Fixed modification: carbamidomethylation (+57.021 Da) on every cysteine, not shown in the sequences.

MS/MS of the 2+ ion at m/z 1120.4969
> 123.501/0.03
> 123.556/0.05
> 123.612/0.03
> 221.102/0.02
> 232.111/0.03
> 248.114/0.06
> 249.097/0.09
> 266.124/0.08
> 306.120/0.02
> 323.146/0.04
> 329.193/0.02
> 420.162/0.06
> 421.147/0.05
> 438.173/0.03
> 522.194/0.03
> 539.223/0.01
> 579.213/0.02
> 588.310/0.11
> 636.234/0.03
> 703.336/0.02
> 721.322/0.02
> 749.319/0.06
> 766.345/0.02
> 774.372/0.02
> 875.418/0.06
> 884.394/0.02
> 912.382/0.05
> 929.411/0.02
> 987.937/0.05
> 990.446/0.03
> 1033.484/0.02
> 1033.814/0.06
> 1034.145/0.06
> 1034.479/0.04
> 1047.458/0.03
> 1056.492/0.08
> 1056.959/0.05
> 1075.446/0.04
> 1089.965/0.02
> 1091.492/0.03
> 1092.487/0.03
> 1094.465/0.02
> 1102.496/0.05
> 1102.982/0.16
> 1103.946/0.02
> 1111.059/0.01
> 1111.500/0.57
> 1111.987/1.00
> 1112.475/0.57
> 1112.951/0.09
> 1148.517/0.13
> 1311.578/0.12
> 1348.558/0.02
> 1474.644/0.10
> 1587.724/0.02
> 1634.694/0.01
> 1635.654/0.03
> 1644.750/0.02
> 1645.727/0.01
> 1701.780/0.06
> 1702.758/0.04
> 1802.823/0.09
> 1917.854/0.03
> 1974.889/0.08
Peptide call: QHGN[+0.9840]TGGLYYGTDTADTGTGPR (confident)
Calculated monoisotopic mass: 2238.9778 Da; Mass error: +0.7 ppm; Matched intensity: 67%; Cleavages seen: 16 of 21; Order not shown by the fragments: Q1-H2, T17-T19, G20-R22
Peak annotations:
y3	329.193
y6	588.310
y7	703.336
y8	774.372
y9	875.418
y10	990.446
y11	1091.492
y12	1148.517
y13	1311.578
y14	1474.644
y15	1587.724
y16	1644.750
y17	1701.780
y18	1802.823
y19	1917.854
y20 2+	987.937
b2	266.124
b3	323.146
b4	438.173
b5	539.223
b8	766.345
b9	929.411
y21-H2O 2+	1047.458
b2-H2O	248.114
b2-NH3	249.097
b3-NH3	306.120
b4-H2O	420.162
b4-NH3	421.147
b5-NH3	522.194
b6-NH3	579.213
b7-NH3	636.234
b8-NH3	749.319
b9-NH3	912.382
b10-NH3	1075.446
b16-NH3	1635.654
parent-H2O 2+	1111.500
parent-NH3 2+	1111.987
y11 isotope	1092.487

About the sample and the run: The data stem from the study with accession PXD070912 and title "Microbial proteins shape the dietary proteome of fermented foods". Experimental condition: material: tempeh; extract: SDS lysate, S-Trap tryptic peptides. Cleaved with trypsin. MS/MS on Orbitrap Exploris 480, fragmentation by HCD.